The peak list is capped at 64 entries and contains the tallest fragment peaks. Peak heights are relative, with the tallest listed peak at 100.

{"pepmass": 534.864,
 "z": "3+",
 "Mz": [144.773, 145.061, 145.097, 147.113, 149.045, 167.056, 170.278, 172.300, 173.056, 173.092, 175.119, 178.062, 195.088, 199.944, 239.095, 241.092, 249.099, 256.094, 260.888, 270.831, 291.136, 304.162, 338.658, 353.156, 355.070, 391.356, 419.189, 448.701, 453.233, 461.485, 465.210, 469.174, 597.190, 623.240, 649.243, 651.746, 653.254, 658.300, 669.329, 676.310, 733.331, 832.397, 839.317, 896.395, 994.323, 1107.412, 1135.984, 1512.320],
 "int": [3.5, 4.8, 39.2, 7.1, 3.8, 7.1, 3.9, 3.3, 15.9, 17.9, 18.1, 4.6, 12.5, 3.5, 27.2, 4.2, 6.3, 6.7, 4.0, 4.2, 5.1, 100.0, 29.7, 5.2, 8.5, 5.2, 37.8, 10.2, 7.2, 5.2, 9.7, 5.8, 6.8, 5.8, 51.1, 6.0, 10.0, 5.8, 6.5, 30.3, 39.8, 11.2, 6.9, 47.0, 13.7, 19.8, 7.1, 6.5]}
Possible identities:
* DGEGHLDDDDDDER: 0.99
Chemical formula: C60H87N19O33 | Calculated mass: 1601.5714 Da | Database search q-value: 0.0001 | Protein match: Tuftelin-interacting protein 11 (Tfip11, Q9ERA6) | Taxon: Mus musculus | Precursor neutral mass: 1601.570 Da
Peak assignments: 145.061 [a2] | 173.056 [b2] | 175.119 [y1] | 304.162 [y2] | 419.189 [y3] | 649.243 [y5] | 839.317 [b8] | 994.323 [y8] | 1107.412 [y9]

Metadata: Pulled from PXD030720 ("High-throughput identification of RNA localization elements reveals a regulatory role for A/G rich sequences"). Origin (species): Mus musculus. Conditions of this sample: material: RNA pull-down eluate from differentiated neuronal cell lysate; extract: desthiobiotinylated RNA affinity purification. Proteolysis was carried out with trypsin. Instrument of acquisition: Q Exactive HF. Where isotope peaks gave a fragment's charge, it was converted to its singly charged m/z.